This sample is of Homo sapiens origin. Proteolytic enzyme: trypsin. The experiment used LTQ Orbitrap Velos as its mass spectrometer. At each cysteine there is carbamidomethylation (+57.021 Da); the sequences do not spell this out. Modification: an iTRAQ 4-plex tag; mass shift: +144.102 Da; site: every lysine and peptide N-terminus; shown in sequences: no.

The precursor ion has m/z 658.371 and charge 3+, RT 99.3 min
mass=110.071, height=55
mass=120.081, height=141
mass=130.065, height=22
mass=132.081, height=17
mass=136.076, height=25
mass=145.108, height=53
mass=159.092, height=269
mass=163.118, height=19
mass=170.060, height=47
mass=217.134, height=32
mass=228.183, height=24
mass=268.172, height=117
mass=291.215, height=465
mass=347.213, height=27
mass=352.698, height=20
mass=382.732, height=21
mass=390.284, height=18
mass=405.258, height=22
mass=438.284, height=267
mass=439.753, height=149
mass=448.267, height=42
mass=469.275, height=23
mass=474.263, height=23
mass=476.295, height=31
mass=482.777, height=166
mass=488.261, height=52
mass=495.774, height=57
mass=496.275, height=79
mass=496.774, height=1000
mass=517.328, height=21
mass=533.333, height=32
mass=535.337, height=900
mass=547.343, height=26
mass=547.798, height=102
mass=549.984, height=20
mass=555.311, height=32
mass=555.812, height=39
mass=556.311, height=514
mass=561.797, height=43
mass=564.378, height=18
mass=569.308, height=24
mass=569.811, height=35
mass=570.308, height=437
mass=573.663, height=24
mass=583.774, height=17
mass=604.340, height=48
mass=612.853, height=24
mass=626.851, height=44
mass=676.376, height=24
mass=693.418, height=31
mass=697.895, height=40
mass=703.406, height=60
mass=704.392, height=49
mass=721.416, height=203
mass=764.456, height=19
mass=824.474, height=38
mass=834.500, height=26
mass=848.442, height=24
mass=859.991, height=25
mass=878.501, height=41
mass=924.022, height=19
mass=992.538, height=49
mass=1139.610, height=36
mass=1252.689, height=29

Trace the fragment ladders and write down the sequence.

The 3+ precursor ion, m/z 658.371, has neutral mass 1972.091 Da.

Reading from the C-terminal end, the y series starts at water plus a proton (19.018):
y1 291.215: +272.197 = K(+144.10)
y2 438.284: +147.069 = F
y3 535.337: +97.053 = P
y4 721.416: +186.079 = W
y5 834.500: +113.084 = L/I
Going from the last y ion to the whole peptide (MH+): 1138.60 = residues not identified by this step

The b-ion series, read from the N-terminus, with a start of 1.007 (one proton):
b2 564.378: +563.371 = possibly F + K(+144.10), after taking off the terminal +144.10 (order not shown)
b3 693.418: +129.040 = E
b4 764.456: +71.038 = A
b5 878.501: +114.045 = N
b6 992.538: +114.037 = N
b7 1139.610: +147.072 = F
b8 1252.689: +113.079 = L/I

These singly charged ions give only part of the sequence: <gap 563.371>EANNFLWPFK. L = Leu or Ile.

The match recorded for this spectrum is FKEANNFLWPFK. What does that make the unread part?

563.371: [+144.1021]-FK[+144.1021], 563.368 by calculation
Calculated mass 1972.094 Da; observed 1972.091 Da.

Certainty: 0.99
Matched peaks: 120.08 = imm(F), 145.11 = cleaved tag, 159.09 = imm(W), 268.17 = y3^2, 291.22 = y1, 347.21 = b3^2, 352.70 = y4-17^2, 382.73 = b4^2, 438.28 = y2, 439.75 = b5^2, 482.78 = y6-17^2, 488.26 = b6-17^2, 496.77 = b6^2, 517.33 = y3-18, 535.34 = y3, 547.34 = b2-17, 561.80 = b7-17^2, 564.38 = b2, 570.31 = b7^2, 626.85 = b8^2, 693.42 = b3, 703.41 = y4-18, 704.39 = y4-17, 721.42 = y4, 764.46 = b4, 834.50 = y5, 878.50 = b5, 992.54 = b6, 1139.61 = b7, 1252.69 = b8